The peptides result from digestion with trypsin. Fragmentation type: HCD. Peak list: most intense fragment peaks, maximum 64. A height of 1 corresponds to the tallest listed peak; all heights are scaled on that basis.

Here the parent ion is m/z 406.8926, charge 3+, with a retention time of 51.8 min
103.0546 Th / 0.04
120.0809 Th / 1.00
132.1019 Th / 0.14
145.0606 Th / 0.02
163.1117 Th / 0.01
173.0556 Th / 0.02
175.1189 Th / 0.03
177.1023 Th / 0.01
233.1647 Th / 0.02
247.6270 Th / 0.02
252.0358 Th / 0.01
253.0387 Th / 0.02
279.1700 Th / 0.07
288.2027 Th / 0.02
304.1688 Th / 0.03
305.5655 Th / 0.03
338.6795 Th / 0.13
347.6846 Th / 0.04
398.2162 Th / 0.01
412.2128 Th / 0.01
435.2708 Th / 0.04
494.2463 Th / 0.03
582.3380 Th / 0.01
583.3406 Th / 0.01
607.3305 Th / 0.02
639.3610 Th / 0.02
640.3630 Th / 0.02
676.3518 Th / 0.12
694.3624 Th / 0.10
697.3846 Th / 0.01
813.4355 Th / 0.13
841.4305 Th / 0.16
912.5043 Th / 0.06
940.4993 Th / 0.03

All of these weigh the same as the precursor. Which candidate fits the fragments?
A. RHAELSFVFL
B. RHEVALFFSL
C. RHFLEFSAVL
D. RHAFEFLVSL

A, RHAELSFVFL. The number of matched b and y ions is 10 for A, 2 for B, 1 for C and 1 for D.

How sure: firm
Interpreted peaks:
120.0809	imm(F)
132.1019	y1+
247.6270	b4++
279.1700	y2+
304.1688	b5++
338.6795	b6-H2O++
347.6846	b6++
412.2128	b7-H2O++
494.2463	b4+
607.3305	b5+
676.3518	b6-H2O+
694.3624	b6+
813.4355	a7+
841.4305	b7+
912.5043	a8+
940.4993	b8+